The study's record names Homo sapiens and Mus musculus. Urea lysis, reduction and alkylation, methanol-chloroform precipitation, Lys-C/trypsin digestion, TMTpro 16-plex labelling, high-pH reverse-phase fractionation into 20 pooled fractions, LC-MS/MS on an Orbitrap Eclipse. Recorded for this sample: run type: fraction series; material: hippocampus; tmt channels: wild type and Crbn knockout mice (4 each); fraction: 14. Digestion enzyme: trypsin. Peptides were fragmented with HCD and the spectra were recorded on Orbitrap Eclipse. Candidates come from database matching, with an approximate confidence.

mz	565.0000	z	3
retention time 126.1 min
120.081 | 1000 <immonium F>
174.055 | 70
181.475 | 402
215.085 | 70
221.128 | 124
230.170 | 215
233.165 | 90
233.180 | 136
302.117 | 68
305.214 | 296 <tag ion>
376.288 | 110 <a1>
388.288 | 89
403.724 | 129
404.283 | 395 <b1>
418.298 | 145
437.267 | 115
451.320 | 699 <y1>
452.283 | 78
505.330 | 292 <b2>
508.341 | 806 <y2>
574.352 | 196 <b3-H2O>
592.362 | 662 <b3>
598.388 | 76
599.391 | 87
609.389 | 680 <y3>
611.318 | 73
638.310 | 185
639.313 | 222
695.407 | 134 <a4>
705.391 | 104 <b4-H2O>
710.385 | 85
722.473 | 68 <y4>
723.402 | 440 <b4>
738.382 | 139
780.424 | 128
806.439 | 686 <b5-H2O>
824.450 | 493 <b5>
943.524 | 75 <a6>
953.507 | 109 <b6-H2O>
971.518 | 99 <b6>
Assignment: [TMTpro]-VTSMTFLTGK[TMTpro] (0.99)
Chemical formula: C64[13C]14H131N13[15N]4O21S
Explained intensity: 73%
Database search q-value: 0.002